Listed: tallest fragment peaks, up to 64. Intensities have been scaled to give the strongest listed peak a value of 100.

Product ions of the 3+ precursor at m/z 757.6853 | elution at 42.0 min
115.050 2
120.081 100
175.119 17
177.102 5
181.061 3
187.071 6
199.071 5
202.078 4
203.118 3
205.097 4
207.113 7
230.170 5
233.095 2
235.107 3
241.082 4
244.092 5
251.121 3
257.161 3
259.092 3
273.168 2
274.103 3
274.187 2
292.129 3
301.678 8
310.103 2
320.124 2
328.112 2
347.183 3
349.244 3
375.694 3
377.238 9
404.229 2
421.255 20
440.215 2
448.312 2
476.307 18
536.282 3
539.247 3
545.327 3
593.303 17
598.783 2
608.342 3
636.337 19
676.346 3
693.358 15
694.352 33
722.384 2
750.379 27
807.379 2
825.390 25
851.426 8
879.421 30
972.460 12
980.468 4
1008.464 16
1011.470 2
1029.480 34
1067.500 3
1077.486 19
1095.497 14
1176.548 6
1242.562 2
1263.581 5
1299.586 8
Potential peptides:
1) (tmt)-FVC(cam)GGEESFGFMTGDFVR, 0.99
Molecular formula: C99[13C]4H148N23[15N]O30S2
Monoisotopic mass: 2270.0339 Da
Precursor mass error: +0.1 ppm
Neutral mass: 2270.034 Da
Order not shown by the fragments: none
Fragment annotation:
115.050 2 internal-GG
120.081 100 imm(F)
175.119 17 y1+
177.102 5 internal-FG-CO
181.061 3 ?
187.071 6 internal-GE
199.071 5 ?
202.078 4 ?
203.118 3 ?
205.097 4 internal-FG
207.113 7 internal-SF-CO
230.170 5 intact tag
233.095 2 internal-MT
235.107 3 internal-SF
241.082 4 internal-EE-H2O
244.092 5 internal-GGE
251.121 3 ?
257.161 3 y2-NH3+
259.092 3 internal-EE
273.168 2 ?
274.103 3 internal-TGD
274.187 2 y2+
292.129 3 internal-SFG
301.678 8 ?
310.103 2 ?
320.124 2 internal-GDF
328.112 2 ?
347.183 3 ?
349.244 3 a1+
375.694 3 ?
377.238 9 b1+
404.229 2 y3-NH3+
421.255 20 y3+
440.215 2 ?
448.312 2 a2+
476.307 18 b2+
536.282 3 y4+
539.247 3 ?
545.327 3 ?
593.303 17 y5+
598.783 2 ?
608.342 3 a3+
636.337 19 b3+
676.346 3 y6-H2O+
693.358 15 b4+
694.352 33 y6+
722.384 2 a5+
750.379 27 b5+
807.379 2 y7-H2O+
825.390 25 y7+
851.426 8 a6+
879.421 30 b6+
972.460 12 y8+
980.468 4 a7+
1008.464 16 b7+
1011.470 2 y9-H2O+
1029.480 34 y9+
1067.500 3 a8+
1077.486 19 b8-H2O+
1095.497 14 b8+
1176.548 6 y10+
1242.562 2 b9+
1263.581 5 y11+
1299.586 8 b10+

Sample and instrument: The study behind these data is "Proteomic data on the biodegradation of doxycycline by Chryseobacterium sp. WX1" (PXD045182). Source organism: Chryseobacterium sp. P567. Peptides were produced with trypsin as the protease. The peptide ions were fragmented by HCD; the mass spectrometer was Orbitrap Exploris 480.